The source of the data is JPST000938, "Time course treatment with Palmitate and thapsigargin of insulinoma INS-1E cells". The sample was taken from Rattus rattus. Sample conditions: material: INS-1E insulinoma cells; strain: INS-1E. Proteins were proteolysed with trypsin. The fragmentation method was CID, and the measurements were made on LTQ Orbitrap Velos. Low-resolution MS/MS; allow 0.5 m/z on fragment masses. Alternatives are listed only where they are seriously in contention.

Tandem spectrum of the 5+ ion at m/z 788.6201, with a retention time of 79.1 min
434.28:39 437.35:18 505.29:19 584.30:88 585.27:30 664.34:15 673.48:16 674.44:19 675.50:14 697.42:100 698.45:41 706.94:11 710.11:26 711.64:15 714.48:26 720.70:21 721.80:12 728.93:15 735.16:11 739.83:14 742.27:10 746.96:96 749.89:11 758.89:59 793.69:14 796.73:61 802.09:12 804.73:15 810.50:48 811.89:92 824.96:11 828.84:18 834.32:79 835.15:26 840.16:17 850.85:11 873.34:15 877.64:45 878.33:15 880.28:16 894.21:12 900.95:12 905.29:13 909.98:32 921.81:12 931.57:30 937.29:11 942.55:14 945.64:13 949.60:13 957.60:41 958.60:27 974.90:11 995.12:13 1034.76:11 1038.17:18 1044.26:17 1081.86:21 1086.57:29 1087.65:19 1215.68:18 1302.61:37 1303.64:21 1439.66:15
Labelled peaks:
| m/z | ion |
|---|---|
| 437.35 | y3+ +FDR |
| 584.30 | y4+ +F |
| 697.42 | y5+ +I |
| 810.50 | y6+ +L |
| 957.60 | y7+ +F |
| 1086.57 | y8+ +E |
| 1215.68 | y9+ +E |
| 1302.61 | y10+ +S |
| 1439.66 | y11+ +H |
| 434.28 | b1+ +[+304.2054]-E |
| 505.29 | b2+ +A |
| 664.34 | b9++ |
| 728.93 | b10++ +E |
| 793.69 | b11++ +E |
| 758.89 | b14+++ +K[+304.2054]QQ |
| 796.73 | b15+++ +I |
| 834.32 | b16+++ +L |
| 585.27 | y4+ isotope |
| 698.45 | y5+ isotope |
| 958.60 | y7+ isotope |
| 1087.65 | y8+ isotope |
| 1303.64 | y10+ isotope |
Proposed sequence: [+304.2054]-EAPPRELTEEEK[+304.2054]QQILHSEEFLIFFDR (prob. 0.99)
Chemical formula: C164[13C]14H276N44[15N]2O54
Error: -0.9 ppm
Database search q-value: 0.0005
Precursor neutral mass: 3938.064 Da
Residues whose order the peaks leave open: P3-E9, K12-Q14, F25-R27